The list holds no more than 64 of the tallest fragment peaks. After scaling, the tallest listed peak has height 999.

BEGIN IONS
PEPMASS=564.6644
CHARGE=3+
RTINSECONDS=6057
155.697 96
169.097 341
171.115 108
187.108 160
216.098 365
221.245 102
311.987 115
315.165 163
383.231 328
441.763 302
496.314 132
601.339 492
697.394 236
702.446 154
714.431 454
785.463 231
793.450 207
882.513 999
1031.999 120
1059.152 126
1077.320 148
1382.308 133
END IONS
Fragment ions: y5 = 601.34, y6 +L = 714.43, y7 +A = 785.46, y8 +P = 882.51, y8^2+ = 441.76, b2 +TN = 216.10, b3 +V = 315.17, b7 = 697.39, b8-NH3 = 793.45, int(PA) = 169.10, int(LG) = 171.12, int(PTLA) = 383.23, int(PTLAI) = 496.31
Proposed sequence: TNVPTLAIPALGLQQR - 0.90
Modified residues: none
Formula: C75H130N22O22
Calculated mass: 1690.9730 Da
Precursor error: -1.0 ppm
Cleavages seen: 7 of 15
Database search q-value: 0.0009
Source protein: EGF-like domain-containing protein (RvY_15294-1, A0A1D1VZ52)
Location: 398-413
Species: Ramazzottius varieornatus
Neutral mass: 1690.971 Da
Order taken from the database: T1-N2, P4-A7, G12-R16

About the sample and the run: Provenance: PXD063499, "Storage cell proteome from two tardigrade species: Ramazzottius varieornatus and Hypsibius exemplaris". Organisms in this study: Ramazzottius varieornatus and Hypsibius exemplaris. Sample details: material: storage cells; treatment: starved 48 h. The protease used was trypsin. Setup: Orbitrap Exploris 480, HCD.